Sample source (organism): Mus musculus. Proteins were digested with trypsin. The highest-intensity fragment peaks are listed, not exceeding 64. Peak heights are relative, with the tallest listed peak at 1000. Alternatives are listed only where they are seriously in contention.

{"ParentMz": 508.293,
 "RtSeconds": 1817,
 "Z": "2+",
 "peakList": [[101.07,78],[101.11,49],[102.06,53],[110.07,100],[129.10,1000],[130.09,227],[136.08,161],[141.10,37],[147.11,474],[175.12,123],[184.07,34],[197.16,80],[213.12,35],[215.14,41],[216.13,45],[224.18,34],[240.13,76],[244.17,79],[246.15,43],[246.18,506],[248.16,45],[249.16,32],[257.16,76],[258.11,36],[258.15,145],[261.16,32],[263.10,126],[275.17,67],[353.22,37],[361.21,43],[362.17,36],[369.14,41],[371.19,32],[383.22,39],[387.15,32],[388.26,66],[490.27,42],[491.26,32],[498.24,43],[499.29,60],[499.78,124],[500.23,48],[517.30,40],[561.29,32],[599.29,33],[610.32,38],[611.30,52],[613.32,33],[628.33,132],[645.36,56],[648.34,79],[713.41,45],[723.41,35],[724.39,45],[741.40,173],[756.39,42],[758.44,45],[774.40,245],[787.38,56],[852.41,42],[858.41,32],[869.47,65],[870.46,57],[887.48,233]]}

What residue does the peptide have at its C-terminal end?
Residue: lysine (K).

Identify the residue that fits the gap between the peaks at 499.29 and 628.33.
The residue mass of glutamate (E) is 129.04, which matches the gap of 129.04.

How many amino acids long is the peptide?
8 residues long.

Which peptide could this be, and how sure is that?
KLEQELQK, high

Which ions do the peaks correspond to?
101.07 is Imm-Q, 101.11 is a1, 102.06 is Imm-E, 129.10 is y1-H2O, 130.09 is y1-NH3, 147.11 is y1, 224.18 is b2-H2O, 257.16 is y2-H2O, 258.15 is y2-NH3, 275.17 is y2, 353.22 is b3-H2O, 371.19 is LEQ internal, 388.26 is y3, 499.29 is b4, 499.78 is p-NH3²⁺, 500.23 is LEQE internal, 517.30 is y4, 610.32 is b5-H2O, 611.30 is b5-NH3, 628.33 is b5, 645.36 is y5, 723.41 is b6-H2O, 724.39 is b6-NH3, 756.39 is y6-H2O, 774.40 is y6, 869.47 is b7, 870.46 is y7-NH3, 887.48 is y7

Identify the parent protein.
Testis-expressed protein 2 (Tex2, Q6ZPJ0), residues 1082 to 1089.

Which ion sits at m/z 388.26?
The ion observed at m/z 388.26 is y3. It represents the last 3 residues (LQK), charge 1+.

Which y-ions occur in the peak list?
y1, y2, y3, y4, y5, y6 and y7.

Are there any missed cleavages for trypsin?
1 altogether: after K1.